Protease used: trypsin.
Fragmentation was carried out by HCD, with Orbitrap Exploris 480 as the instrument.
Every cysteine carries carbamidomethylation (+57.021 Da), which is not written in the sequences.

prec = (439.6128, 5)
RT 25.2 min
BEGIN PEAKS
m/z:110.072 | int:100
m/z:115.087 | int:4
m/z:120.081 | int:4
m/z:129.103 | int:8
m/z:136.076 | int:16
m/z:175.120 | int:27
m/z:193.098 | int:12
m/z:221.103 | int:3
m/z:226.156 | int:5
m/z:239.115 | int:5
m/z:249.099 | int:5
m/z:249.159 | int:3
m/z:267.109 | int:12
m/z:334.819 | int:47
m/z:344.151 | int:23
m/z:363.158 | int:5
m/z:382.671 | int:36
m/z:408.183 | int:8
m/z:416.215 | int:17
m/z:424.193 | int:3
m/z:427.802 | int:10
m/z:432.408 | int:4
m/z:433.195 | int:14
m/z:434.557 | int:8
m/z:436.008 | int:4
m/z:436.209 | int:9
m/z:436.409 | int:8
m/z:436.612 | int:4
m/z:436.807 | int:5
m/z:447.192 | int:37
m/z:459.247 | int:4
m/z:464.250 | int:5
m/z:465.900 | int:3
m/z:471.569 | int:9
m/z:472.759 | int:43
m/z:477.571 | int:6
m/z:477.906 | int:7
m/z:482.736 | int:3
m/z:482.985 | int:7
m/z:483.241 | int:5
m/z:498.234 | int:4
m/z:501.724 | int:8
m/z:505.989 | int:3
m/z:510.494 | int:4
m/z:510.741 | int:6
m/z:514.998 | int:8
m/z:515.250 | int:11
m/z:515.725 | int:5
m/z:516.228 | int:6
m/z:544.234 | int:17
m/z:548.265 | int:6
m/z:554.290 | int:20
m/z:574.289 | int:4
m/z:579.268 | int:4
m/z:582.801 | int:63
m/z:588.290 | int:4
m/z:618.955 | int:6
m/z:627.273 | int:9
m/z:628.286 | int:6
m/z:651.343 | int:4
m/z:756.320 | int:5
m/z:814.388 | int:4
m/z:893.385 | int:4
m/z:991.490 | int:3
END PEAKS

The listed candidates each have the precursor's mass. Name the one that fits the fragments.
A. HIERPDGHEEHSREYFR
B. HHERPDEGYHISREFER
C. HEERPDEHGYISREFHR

C - HEERPDEHGYISREFHR. Matched b and y ions stand at 1 for A, 1 for B and 20 for C.

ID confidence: firm
Assigned peaks: 175.120 = y1 +R; 459.247 = y3 +FH; 588.290 = y4 +E; 416.215 = y6(2+) +SR; 472.759 = y7(2+) +I; 554.290 = y8(2+) +Y; 582.801 = y9(2+) +G; 434.557 = y10(3+) +H; 477.571 = y11(3+) +E; 548.265 = y13(3+) +PD; 267.109 = b2 +HE; 382.671 = b6(2+); 893.385 = b7 +E; 447.192 = b7(2+); 515.725 = b8(2+) +H; 344.151 = b8(3+); 544.234 = b9(2+) +G; 363.158 = b9(3+); 579.268 = b14(3+); 628.286 = b15(3+) +F; 574.289 = y9-NH3(2+); 249.099 = b2-H2O; 239.115 = a2; 436.008 = precursor-H2O(5+); 436.209 = precursor-NH3(5+); 498.234 = int ERPD; 110.072 = immonium H; 120.081 = immonium F; 136.076 = immonium Y; 436.409 = precursor-NH3(5+) isotope; 436.612 = precursor-NH3(5+) 2nd isotope; 477.906 = y11(3+) isotope; 516.228 = b8(2+) isotope